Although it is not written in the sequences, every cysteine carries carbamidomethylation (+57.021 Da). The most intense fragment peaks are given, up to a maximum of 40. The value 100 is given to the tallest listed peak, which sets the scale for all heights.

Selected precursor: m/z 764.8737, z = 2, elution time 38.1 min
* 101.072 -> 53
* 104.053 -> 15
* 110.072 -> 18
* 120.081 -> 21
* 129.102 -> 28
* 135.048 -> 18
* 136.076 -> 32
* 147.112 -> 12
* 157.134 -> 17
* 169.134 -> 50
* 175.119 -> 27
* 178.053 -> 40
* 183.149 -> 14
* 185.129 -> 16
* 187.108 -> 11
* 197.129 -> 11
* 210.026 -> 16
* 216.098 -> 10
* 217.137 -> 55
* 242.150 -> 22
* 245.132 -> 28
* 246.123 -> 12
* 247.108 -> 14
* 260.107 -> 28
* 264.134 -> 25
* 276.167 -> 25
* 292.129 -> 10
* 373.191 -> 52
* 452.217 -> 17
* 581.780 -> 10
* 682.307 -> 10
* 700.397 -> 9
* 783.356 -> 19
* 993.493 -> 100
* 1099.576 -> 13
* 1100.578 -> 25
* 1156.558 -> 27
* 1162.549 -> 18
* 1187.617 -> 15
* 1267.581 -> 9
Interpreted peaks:
101.07,immonium Q
104.05,immonium M
129.10,y1-H2O
136.08,immonium Y
147.11,y1
217.14,a2
245.13,b2
373.19,b3
452.22,y4
682.31,y6
783.36,y7
993.49,y9
1156.56,y10
1267.58,y11-NH3
Peptide call: IMQYPLTTESSMK (99%)
Theoretical neutral mass: 1527.7313 Da; Precursor error: +1.0 ppm; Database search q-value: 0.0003; Observed mass: 1527.733 Da; Residues the ladder does not order: I1-M2, P5-L6, T8-E9, S10-M12

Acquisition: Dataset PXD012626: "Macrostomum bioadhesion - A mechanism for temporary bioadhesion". The sample was obtained from Macrostomum lignano. Sample conditions: strain: DV1; material: tail tissue; extract: deglycosylated. The peptides result from digestion with trypsin. The instrument in this experiment was Q Exactive; ions were fragmented by HCD.